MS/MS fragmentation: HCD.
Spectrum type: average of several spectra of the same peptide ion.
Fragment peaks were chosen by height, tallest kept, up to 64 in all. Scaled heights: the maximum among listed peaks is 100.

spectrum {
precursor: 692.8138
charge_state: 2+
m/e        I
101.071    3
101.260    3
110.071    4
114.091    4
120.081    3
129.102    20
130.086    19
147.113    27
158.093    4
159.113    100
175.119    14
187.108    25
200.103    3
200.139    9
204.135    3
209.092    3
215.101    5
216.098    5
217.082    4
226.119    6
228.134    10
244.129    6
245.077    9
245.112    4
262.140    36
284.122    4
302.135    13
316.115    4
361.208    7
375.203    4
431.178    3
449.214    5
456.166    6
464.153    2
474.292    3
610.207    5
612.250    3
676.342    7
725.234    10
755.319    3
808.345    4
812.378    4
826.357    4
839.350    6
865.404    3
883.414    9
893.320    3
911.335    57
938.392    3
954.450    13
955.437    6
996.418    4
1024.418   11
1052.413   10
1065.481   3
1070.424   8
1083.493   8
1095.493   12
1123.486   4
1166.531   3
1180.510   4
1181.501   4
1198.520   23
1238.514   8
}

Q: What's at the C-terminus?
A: Lysine, K.

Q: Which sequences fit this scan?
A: SVDEAANSDIVDK plus a sodium ion in place of a proton (+21.982 Da), site not determined (99%)

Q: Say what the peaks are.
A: 147.113 y(1) +K, 262.140 y(2) +D, 361.208 y(3) +V, 474.292 y(4) +I, 812.378 y(7) +NSD[Cation:Na], 883.414 y(8) +A, 954.450 y(9) +A, 1083.493 y(10) +E, 1198.520 y(11) +D, 187.108 b(2) +SV, 302.135 b(3) +D, 431.178 b(4) +E, 911.335 b(9), 1024.418 b(10) +I, 1123.486 b(11) +V, 1238.514 b(12) +D, 129.102 y(1)-H2O, 130.086 y(1)-NH3, 244.129 y(2)-H2O, 245.112 y(2)-NH3, 865.404 y(8)-H2O, 1065.481 y(10)-H2O, 1180.510 y(11)-H2O, 1181.501 y(11)-NH3, 284.122 b(3)-H2O, 893.320 b(9)-H2O, 159.113 a(2), 996.418 a(10), 1095.493 a(11), 215.101 int. VD, 217.082 int. DE-CO, 245.077 int. DE, 316.115 int. DEA

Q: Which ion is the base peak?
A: The ion at m/z 159.113 is a(2), corresponding to the first 2 residues (SV), charge 1+, minus CO.

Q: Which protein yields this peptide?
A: ATP synthase subunit b (atpF, P0ABA0), residues 139 to 151.